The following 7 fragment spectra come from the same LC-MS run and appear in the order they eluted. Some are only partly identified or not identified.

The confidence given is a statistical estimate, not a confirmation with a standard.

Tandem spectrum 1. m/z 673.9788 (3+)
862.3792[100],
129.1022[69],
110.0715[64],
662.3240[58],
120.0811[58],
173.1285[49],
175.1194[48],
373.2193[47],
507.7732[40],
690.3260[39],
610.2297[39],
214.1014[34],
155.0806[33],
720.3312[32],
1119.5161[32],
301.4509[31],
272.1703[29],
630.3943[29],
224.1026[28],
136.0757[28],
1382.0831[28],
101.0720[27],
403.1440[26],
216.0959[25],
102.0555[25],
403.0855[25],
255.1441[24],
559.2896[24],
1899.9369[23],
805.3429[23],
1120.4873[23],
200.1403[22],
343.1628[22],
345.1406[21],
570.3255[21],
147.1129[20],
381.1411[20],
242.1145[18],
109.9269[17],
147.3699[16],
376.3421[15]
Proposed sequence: SQEASEVAPGSIGDMADTPR isolated at M+2
Assignment confidence: almost certain
Matched intensity: 38%
Peak annotations:
175.1194 → y1
272.1703 → y2
373.2193 → y3
559.2896 → y5
690.3260 → y6
805.3429 → y7
862.3792 → y8
1119.5161 → y11
216.0959 → b2
345.1406 → b3
255.1441 → y2-NH3
224.1026 → int. PGS-H2O
242.1145 → int. PGS
101.0720 → immonium Q
102.0555 → immonium E

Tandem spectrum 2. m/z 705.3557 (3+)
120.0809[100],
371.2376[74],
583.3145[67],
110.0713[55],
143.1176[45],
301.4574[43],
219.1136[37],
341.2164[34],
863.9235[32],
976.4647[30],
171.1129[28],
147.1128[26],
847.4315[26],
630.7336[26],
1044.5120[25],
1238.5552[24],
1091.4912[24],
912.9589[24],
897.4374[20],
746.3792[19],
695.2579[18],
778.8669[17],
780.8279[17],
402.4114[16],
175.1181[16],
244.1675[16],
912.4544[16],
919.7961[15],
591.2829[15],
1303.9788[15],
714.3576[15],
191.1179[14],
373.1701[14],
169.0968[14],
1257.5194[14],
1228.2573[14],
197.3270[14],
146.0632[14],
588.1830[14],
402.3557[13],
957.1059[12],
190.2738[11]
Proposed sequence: FAAPAVETRPSIWGEC[+57.0215]PPK isolated at M+1
Assignment confidence: highly likely
Matched intensity: 33%
Peak annotations:
147.1128 → y1
244.1675 → y2
341.2164 → y3
171.1129 → y3++
714.3576 → y12++
778.8669 → y13++
863.9235 → y15++
912.4544 → y16++
219.1136 → b2
191.1179 → a2
120.0809 → immonium F
912.9589 → y16++ M+1

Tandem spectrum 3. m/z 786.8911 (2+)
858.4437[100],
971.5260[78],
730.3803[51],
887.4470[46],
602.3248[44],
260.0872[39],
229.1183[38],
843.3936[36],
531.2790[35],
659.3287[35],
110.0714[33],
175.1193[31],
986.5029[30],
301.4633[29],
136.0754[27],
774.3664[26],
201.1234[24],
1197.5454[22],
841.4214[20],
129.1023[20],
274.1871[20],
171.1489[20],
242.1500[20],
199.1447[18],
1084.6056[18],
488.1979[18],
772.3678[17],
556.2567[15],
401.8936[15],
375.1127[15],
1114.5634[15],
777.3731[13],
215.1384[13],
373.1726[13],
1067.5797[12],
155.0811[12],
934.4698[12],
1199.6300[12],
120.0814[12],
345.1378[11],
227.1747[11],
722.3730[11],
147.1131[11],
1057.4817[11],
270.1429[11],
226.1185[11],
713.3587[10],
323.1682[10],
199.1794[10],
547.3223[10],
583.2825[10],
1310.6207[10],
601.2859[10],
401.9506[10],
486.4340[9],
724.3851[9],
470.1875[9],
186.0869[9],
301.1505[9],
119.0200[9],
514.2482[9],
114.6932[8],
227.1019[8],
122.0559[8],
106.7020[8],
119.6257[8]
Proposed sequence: SEGALQVLDGAPQMR isolated at M+1
Assignment confidence: highly likely
Matched intensity: 18%
Peak annotations:
175.1193 → y1
531.2790 → y4
659.3287 → y6
774.3664 → y7
887.4470 → y8
986.5029 → y9
1114.5634 → y10
345.1378 → b4
514.2482 → y4-NH3

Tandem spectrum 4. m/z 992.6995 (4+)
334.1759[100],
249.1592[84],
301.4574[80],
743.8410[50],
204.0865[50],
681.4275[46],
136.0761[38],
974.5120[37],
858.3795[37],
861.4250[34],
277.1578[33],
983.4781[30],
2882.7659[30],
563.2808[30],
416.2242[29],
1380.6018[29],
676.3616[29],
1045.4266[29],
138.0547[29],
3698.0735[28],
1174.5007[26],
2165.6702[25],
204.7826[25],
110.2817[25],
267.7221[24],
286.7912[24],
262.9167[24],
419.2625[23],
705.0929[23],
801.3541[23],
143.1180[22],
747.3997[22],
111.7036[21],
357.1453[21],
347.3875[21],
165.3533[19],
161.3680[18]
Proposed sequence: LYGITTALSQC[+57.0215]PEGHNYC[+57.0215]SVNN[+0.9840]GGC[+57.0215]THLC[+57.0215]LATPGSR isolated at M+1
Assignment confidence: highly likely
Matched intensity: 40%
Peak annotations:
416.2242 → y4
861.4250 → y8
974.5120 → y9
743.8410 → y14++
801.3541 → y15++
858.3795 → y16++
1045.4266 → y28+++
277.1578 → b2
334.1759 → b3
249.1592 → a2
136.0761 → immonium Y

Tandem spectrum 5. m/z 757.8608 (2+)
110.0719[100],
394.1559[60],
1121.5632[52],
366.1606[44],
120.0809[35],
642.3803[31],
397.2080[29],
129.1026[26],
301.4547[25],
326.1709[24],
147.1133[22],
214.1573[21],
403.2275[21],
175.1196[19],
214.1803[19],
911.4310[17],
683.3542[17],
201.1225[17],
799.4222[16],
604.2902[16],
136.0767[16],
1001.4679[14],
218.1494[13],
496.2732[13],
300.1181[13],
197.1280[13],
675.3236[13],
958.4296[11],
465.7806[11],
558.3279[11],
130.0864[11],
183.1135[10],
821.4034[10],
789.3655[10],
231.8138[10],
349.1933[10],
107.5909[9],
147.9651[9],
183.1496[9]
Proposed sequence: C[+39.9949]LHPLANETFMAK
Assignment confidence: more likely than not
Peak annotations:
147.1133 → y1
218.1494 → y2
349.1933 → y3
911.4310 → y8
1121.5632 → y10
394.1559 → b3
604.2902 → b5
675.3236 → b6
789.3655 → b7
129.1026 → y1-H2O
130.0864 → y1-NH3
201.1225 → y2-NH3
1001.4679 → b9-H2O
366.1606 → a3
110.0719 → immonium H
120.0809 → immonium F

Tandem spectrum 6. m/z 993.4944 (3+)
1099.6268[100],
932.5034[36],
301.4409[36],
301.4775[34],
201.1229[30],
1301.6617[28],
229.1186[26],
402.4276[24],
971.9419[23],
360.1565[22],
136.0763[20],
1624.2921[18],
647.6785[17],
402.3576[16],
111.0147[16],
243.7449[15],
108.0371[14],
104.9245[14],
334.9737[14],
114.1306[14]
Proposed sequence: DLMLMSHLQDNIQHSDPPVQILYNR isolated at M+1
Assignment confidence: about even
Peak annotations:
1099.6268 → y9
1301.6617 → y11
229.1186 → b2
360.1565 → b3
201.1229 → a2
136.0763 → immonium Y

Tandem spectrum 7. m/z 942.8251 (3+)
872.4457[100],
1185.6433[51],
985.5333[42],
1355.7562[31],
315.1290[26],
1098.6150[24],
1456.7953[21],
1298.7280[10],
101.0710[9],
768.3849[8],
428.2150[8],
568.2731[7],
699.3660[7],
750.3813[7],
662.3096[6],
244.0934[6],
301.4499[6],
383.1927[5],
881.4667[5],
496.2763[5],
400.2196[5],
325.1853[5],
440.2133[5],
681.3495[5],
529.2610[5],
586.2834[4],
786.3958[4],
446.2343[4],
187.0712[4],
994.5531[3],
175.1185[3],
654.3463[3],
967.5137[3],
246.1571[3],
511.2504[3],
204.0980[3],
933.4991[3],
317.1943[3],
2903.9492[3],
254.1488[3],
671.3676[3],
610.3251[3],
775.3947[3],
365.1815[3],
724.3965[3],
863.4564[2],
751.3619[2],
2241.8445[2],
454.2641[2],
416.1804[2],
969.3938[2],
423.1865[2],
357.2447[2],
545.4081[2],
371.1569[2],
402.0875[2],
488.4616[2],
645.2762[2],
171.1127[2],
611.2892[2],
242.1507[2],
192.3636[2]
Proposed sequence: QLQQQC[+57.0215]RADQLTGLSLLPLSEEAAR isolated at M+1
Assignment confidence: almost certain
Matched intensity: 73%
Peak annotations:
175.1185 → y1
246.1571 → y2
317.1943 → y3
446.2343 → y4
662.3096 → y6
775.3947 → y7
872.4457 → y8
985.5333 → y9
1098.6150 → y10
1185.6433 → y11
1298.7280 → y12
1355.7562 → y13
1456.7953 → y14
242.1507 → b2
645.2762 → y6-NH3
428.2150 → y8-NH3++
967.5137 → y9-H2O
933.4991 → y18-H2O++
101.0710 → a1
171.1127 → int. GL
187.0712 → int. AD
244.0934 → int. DQ
315.1290 → int. ADQ
400.2196 → int. QLTG

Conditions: The biological material was derived from Sus scrofa domesticus. Protease used: trypsin. Setup: Q Exactive HF, HCD.